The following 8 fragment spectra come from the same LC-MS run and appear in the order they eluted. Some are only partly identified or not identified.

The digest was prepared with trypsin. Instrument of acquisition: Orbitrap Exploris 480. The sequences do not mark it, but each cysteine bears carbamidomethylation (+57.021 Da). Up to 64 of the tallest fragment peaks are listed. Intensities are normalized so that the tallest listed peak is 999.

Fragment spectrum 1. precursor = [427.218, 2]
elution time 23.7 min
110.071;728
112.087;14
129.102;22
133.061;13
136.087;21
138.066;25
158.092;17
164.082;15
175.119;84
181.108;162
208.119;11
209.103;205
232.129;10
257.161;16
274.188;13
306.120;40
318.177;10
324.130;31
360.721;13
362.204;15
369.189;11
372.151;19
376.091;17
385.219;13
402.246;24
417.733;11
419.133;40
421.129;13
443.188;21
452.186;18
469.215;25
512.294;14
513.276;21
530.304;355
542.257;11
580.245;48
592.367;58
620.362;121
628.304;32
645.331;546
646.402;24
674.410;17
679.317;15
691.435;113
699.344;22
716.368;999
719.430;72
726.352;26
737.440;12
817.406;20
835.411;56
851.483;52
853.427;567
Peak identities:
immonium H: 110.071
immonium R-17: 112.087
y1-17: 158.092
y1: 175.119
a2: 181.108
b2: 209.103
y2-17: 257.161
y2: 274.188
b3-18: 306.120
b3: 324.130
int. DQQ: 372.151
y3-17: 385.219
y3: 402.246
int. ADQQ: 443.188
b4: 452.186
y4-18: 512.294
y4-17: 513.276
y4: 530.304
b5: 580.245
y5-17: 628.304
y5: 645.331
b6: 679.317
y6-17: 699.344
y6: 716.368
p: 853.427
Ranked matches:
- HADQQVR, probability 99%
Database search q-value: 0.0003; Neutral mass: 852.421 Da; Stretches of unproven order: none

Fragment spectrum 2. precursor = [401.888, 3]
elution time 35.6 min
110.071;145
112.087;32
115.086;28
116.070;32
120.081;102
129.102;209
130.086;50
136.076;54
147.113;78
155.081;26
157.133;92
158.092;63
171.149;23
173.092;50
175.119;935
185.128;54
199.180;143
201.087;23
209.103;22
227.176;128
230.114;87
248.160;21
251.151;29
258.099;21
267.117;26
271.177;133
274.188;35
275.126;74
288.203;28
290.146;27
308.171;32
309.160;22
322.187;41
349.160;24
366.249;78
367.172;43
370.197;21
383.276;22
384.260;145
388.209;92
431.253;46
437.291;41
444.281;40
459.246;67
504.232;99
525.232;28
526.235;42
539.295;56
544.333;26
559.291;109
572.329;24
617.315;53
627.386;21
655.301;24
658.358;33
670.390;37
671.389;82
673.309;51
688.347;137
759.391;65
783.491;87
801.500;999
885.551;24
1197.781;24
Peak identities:
immonium H: 110.071
y2-17^2: 116.070
y1-18: 129.102
y1-17: 130.086
y1: 147.113
a2: 173.092
b2: 201.087
y2: 248.160
y5: 539.295
y7-18: 759.391
Ranked matches:
- AEIIHTPGHTK, probability 90%
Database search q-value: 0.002; Neutral mass: 1202.642 Da; Stretches of unproven order: A1-E2, I3-T6, P7-H9

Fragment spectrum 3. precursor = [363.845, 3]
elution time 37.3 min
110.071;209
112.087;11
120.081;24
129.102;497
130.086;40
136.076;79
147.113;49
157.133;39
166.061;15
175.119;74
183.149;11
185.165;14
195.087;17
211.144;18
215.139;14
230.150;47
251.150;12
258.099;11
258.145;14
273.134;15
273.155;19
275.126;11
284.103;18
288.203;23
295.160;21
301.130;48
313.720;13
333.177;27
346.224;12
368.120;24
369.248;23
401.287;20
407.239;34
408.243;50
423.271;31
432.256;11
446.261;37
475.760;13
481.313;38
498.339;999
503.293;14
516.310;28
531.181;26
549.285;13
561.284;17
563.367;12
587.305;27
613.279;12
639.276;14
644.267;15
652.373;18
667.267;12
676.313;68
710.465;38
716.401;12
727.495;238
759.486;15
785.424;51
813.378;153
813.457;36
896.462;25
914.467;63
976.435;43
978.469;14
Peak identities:
immonium H: 110.071
y1-18: 129.102
y1-17: 130.086
immonium Y: 136.076
y1: 147.113
y2-18: 258.145
y3: 333.177
int. HDD: 368.120
y4: 446.261
int. YHDD: 531.181
y5: 561.284
b5: 644.267
y6: 676.313
y7: 813.378
y8: 976.435
Ranked matches:
- IYHDDLGEK, probability 99%
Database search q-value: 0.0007; Neutral mass: 1088.513 Da; Stretches of unproven order: G7-E8

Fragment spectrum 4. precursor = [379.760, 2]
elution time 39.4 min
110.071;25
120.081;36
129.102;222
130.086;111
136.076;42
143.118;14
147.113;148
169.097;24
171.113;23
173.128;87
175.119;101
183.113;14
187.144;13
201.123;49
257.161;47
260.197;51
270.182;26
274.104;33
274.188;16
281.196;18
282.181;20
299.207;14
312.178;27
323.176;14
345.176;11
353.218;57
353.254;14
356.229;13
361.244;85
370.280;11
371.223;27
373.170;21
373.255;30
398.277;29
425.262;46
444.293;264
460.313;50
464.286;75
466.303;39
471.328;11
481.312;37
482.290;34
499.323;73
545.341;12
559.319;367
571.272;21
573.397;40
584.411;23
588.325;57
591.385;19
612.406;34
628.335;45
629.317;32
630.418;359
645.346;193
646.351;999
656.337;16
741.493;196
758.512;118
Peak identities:
y1-18: 129.102
y1-17: 130.086
y1: 147.113
b2-17: 169.097
y2: 260.197
int. GIV: 270.182
b3-18: 281.196
b3-17: 282.181
b3: 299.207
y3: 361.244
a4: 370.280
b4: 398.277
y4: 460.313
a5: 471.328
b5-18: 481.312
b5: 499.323
y5: 573.397
a6: 584.411
b6: 612.406
y6: 630.418
p: 758.512
Ranked matches:
- KGIVTIK, probability 99%
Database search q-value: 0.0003; Neutral mass: 757.505 Da; Stretches of unproven order: none

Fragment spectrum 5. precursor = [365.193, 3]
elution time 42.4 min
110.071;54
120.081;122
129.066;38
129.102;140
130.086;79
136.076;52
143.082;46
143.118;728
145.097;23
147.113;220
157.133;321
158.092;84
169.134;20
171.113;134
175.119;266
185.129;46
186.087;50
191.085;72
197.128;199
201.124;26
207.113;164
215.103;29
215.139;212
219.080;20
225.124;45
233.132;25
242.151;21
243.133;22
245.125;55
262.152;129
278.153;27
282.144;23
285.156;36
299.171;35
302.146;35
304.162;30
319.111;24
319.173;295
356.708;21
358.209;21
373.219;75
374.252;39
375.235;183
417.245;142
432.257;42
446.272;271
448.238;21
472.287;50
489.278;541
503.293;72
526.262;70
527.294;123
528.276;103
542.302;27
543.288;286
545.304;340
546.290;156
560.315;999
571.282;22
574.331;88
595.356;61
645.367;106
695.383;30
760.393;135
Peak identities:
immonium F: 120.081
y1-17: 158.092
y1: 175.119
a2: 207.113
y3: 374.252
y4: 503.293
y5: 574.331
y6: 645.367
y7: 760.393
Ranked matches:
- SFVDAAEAKR, probability 90%
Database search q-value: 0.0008; Neutral mass: 1092.557 Da; Stretches of unproven order: S1-V3, A8-K9

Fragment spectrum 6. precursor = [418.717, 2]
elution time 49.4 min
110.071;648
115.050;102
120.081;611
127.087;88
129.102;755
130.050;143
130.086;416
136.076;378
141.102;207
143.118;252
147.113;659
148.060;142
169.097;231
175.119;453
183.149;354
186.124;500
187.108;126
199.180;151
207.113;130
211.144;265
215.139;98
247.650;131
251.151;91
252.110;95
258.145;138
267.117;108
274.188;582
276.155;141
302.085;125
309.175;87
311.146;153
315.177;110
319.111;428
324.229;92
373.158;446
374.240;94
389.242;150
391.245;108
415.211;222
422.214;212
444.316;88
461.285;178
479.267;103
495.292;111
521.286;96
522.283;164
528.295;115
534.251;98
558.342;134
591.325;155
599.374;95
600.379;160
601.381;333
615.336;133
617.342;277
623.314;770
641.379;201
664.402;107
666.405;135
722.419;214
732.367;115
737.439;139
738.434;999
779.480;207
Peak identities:
immonium F: 120.081
y1: 175.119
a2: 186.124
y2: 274.188
y5: 623.314
Ranked matches:
- NVSFDVR, probability 40%
Neutral mass: 835.419 Da

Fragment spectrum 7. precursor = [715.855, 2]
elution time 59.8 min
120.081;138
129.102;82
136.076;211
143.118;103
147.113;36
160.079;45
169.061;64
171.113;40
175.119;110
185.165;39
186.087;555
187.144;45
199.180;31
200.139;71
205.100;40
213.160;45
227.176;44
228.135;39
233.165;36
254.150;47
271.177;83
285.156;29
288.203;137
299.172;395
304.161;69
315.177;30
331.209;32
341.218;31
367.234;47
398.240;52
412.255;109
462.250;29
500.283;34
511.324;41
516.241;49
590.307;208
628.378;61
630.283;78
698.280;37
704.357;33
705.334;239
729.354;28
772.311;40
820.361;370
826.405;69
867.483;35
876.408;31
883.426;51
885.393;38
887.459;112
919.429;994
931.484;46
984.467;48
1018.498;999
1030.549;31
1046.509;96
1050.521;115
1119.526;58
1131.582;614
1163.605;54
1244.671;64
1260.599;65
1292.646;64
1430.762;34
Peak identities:
y1-18: 129.102
immonium Y: 136.076
a2: 143.118
y1: 147.113
b2: 171.113
y7: 867.483
y8: 1030.549
y10: 1260.599
Ranked matches:
- AVDDYTLEYTLK, probability 90%
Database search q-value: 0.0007; Neutral mass: 1429.695 Da; Stretches of unproven order: A1-V2, T6-L11
Likely interfering peptide: ANILVVDDQMGVR (2+, m/z 715.38): y1 175.119, b2 186.087, b3 299.172, y3 331.209, b4 412.255, y4 462.250, b5 511.324, y5 590.307, y6 705.334, y7 820.361, y8 919.429, y9 1018.498, y10 1131.582, y11 1244.671

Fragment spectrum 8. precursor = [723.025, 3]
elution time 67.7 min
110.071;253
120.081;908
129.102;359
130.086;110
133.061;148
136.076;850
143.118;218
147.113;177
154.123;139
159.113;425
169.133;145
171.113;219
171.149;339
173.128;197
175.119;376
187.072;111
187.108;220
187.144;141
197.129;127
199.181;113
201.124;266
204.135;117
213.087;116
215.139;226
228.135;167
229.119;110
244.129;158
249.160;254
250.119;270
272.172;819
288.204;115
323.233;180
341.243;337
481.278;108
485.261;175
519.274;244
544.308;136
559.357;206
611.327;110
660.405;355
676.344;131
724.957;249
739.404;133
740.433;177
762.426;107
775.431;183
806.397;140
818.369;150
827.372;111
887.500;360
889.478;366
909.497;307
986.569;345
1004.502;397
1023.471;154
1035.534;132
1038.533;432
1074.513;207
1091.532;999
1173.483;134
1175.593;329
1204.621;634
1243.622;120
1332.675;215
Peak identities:
immonium Y: 136.076
a2: 143.118
b2: 171.113
y1: 175.119
y2: 272.172
y9: 1023.471
y12: 1332.675
Ranked matches:
- GILGYSDEPLVSSDYIADPR, probability 90%
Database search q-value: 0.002; Neutral mass: 2166.053 Da; Stretches of unproven order: G1-I2, L3-E8, P9-V11, S12-D18